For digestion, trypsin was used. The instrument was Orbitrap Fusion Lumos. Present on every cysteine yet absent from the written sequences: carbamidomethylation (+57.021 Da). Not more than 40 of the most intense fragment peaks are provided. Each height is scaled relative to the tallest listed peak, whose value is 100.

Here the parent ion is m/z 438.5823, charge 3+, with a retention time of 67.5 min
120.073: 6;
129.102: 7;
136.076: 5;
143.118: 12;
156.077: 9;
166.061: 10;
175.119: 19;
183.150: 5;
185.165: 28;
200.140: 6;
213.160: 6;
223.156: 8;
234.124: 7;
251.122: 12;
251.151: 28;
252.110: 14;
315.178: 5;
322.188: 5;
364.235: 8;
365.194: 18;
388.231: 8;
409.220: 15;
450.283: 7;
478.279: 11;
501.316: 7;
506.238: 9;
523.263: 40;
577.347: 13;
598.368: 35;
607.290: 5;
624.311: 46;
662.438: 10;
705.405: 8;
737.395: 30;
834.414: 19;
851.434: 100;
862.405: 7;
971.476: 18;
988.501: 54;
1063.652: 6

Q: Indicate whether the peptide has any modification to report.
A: No, none to report.

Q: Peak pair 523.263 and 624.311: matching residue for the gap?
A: The two peaks differ by 101.048; this matches threonine (T), residue mass 101.048.

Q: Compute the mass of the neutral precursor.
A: 1312.725 Da, from (m/z − 1.00728) × 3.

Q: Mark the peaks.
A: 175.119 [y1], 185.165 [a2], 213.160 [b2], 223.156 [internal LH-CO], 251.151 [internal LH], 252.110 [internal HN], 322.188 [y2], 364.235 [internal LLH], 365.194 [internal LHN], 409.220 [y3], 478.279 [internal LLHN], 506.238 [y4-NH3], 523.263 [y4], 577.347 [b5], 607.290 [y5-NH3], 624.311 [y5], 737.395 [y6], 834.414 [y7-NH3], 851.434 [y7], 971.476 [y8-NH3], 988.501 [y8]

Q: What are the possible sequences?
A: VLLHNITNSFR (0.99)

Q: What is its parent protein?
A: EF-hand domain-containing protein (g.16952, A0A1B6EK53, Cuerna arida), residues 100 to 110; the same sequence is also encoded elsewhere (other genes: 2).

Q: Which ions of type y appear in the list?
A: y1, y2, y3, y4, y5, y6, y7 and y8.